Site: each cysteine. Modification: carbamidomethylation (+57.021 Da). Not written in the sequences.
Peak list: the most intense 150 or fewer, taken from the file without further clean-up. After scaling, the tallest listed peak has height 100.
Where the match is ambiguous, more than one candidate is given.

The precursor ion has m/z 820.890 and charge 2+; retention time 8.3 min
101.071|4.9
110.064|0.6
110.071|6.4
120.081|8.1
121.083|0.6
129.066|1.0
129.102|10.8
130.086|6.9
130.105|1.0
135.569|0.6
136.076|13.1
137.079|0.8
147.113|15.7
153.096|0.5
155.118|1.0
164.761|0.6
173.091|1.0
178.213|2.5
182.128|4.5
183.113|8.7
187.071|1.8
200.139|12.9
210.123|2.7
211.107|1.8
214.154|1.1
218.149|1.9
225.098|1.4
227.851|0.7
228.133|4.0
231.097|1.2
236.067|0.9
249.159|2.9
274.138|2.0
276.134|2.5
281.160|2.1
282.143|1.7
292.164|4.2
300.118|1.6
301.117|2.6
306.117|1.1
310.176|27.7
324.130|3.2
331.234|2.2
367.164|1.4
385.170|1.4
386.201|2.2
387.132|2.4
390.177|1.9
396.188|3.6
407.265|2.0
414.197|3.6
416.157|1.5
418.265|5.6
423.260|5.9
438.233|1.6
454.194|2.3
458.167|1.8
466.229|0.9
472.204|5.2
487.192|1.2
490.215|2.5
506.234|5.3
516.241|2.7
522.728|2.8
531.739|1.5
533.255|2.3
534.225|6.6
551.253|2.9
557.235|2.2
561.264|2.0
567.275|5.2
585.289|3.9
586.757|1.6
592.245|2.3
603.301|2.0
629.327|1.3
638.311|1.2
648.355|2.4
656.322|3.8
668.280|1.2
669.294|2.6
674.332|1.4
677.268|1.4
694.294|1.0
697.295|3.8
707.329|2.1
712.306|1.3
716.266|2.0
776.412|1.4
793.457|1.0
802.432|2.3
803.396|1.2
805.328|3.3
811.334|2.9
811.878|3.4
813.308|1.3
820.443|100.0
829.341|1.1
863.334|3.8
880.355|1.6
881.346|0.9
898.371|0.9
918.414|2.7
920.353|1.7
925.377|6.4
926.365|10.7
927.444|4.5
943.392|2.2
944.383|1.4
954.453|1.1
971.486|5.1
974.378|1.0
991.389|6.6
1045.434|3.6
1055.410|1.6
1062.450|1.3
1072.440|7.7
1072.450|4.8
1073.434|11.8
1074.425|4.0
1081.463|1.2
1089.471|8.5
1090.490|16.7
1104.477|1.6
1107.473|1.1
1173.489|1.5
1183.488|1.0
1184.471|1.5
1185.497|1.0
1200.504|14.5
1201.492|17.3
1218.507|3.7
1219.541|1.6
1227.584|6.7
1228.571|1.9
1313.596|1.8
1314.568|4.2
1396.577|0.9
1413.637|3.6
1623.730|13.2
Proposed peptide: QVADHYDNFQIYK, probability 0.99
Monoisotopic mass: 1639.7631 Da
Matched intensity: 46%
Cleavages seen: 9 of 12
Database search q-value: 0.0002
Observed mass: 1639.765 Da
Peak identities: 101.071 is a1, 110.071 is Imm-H, 120.081 is Imm-F, 121.083 is Imm-F M+1, 129.102 is y1-18, 130.086 is y1-17, 130.105 is y1-18 M+1, 136.076 is Imm-Y, 137.079 is Imm-Y M+1, 147.113 is y1, 187.071 is AD internal, 200.139 is a2, 210.123 is b2-18, 211.107 is b2-17, 228.133 is b2, 276.134 is FQ internal, 281.160 is b3-18, 282.143 is b3-17, 292.164 is y2-18, 310.176 is y2, 324.130 is ADH internal, 386.201 is a4, 390.177 is NFQ internal, 396.188 is b4-18, 414.197 is b4, 416.157 is DHY internal, 423.260 is y3, 472.204 is b8^2, 487.192 is ADHY internal, 533.255 is b5-18, 534.225 is b5-17, 551.253 is b5, 697.295 is b6-17, 707.329 is y11^2, 811.334 is b7-18, 811.878 is prec-18^2, 829.341 is b7, 925.377 is b8-18, 926.365 is b8-17, 927.444 is y7, 943.392 is b8, 1072.450 is b9-18, 1073.434 is b9-17, 1200.504 is b10-18, 1201.492 is b10-17, 1218.507 is b10, 1227.584 is y9, 1313.596 is b11-18, 1314.568 is b11-17, 1413.637 is y11

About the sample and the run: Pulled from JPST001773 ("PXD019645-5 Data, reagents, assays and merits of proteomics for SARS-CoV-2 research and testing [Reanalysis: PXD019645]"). The proteins had been digested by trypsin. Instrument of acquisition: Orbitrap Fusion Lumos.